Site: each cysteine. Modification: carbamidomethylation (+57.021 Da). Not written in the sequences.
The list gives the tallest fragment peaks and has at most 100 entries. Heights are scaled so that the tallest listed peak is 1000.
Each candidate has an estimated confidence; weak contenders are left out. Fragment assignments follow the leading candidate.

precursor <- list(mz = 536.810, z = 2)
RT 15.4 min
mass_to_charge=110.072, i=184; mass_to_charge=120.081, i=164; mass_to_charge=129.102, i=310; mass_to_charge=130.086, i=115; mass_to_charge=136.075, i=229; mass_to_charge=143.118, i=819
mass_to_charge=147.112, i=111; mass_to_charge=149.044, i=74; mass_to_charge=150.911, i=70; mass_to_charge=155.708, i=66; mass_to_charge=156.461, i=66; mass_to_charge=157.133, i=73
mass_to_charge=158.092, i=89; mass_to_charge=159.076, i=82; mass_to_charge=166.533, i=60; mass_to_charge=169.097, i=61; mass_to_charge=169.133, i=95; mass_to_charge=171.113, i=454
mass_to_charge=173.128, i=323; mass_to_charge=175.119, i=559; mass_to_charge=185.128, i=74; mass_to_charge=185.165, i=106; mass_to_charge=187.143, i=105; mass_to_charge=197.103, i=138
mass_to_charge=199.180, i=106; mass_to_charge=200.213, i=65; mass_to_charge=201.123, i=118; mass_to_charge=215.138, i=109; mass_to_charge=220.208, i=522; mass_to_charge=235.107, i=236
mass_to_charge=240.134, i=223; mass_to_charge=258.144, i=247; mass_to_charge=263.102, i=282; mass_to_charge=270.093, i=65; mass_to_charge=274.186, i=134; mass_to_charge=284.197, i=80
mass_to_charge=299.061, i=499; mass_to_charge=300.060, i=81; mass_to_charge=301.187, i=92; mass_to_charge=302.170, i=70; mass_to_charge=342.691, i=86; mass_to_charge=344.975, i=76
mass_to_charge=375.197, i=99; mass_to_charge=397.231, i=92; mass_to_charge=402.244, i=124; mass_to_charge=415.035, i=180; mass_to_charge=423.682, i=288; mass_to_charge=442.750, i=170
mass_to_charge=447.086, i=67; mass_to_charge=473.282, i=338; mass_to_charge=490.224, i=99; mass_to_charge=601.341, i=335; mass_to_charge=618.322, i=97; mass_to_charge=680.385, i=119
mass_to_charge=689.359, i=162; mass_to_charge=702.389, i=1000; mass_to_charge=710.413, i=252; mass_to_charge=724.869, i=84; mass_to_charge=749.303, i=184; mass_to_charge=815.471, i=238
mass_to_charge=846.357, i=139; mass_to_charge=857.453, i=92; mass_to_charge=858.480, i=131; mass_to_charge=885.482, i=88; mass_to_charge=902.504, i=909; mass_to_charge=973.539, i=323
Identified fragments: 175.119 (y1), 274.186 (y2), 402.244 (y3), 473.282 (y4), 601.341 (y5), 702.389 (y6), 815.471 (y7), 902.504 (y8), 973.539 (y9), 171.113 (b2), 258.144 (b3), 158.092 (y1-17), 342.691 (y6-18(2+)), 885.482 (y8-17), 442.750 (y8-18(2+)), 240.134 (b3-18), 143.118 (a2), 159.076 (internal-AS), 173.128 (internal-SL-28), 187.143 (internal-LT-28), 201.123 (internal-SL), 215.138 (internal-LT), 302.170 (internal-SLT)
Match: VASLTQAQVR 0.99
PTMs: none; Bond coverage: 9 of 9; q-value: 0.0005

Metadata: Experimental condition: organism: Homo sapiens; material: ancient dental calculus; protein fraction: insoluble (GuHCl). The proteins underwent trypsin digestion.